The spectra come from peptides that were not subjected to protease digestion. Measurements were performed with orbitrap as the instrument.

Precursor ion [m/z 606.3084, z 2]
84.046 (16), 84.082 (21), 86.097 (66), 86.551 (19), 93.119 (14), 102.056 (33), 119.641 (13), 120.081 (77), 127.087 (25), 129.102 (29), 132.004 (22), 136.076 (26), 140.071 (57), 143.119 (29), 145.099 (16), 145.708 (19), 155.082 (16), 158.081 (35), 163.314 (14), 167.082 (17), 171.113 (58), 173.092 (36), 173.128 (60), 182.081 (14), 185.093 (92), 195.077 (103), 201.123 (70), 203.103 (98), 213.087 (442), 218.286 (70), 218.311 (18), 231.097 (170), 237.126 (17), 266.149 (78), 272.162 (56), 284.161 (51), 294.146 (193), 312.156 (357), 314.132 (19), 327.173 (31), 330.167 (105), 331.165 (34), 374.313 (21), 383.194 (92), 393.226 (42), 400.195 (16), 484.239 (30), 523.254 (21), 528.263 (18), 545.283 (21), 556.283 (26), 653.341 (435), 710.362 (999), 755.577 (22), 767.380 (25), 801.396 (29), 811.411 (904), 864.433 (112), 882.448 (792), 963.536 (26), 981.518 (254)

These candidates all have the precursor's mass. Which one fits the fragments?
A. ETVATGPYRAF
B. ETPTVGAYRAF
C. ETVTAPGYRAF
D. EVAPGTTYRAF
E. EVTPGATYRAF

It is A, ETVATGPYRAF.

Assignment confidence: very strong
Labelled peaks: [(237.126, "y2"), (393.226, "y3"), (556.283, "y4"), (653.341, "y5"), (327.173, "y5++"), (710.362, "y6"), (811.411, "y7"), (882.448, "y8"), (981.518, "y9"), (231.097, "b2"), (330.167, "b3"), (864.433, "y8-H2O"), (213.087, "b2-H2O"), (312.156, "b3-H2O"), (383.194, "b4-H2O"), (484.239, "b5-H2O"), (102.056, "a1"), (203.103, "a2"), (127.087, "int(GP-CO)"), (143.119, "int(VA-CO)"), (145.099, "int(AT-CO)"), (155.082, "int(GP)"), (171.113, "int(VA)"), (173.092, "int(AT)"), (173.128, "int(TV-CO)"), (201.123, "int(TV)"), (272.162, "int(TVA)"), (84.046, "Imm-E-H2O"), (120.081, "Imm-F"), (136.076, "Imm-Y")]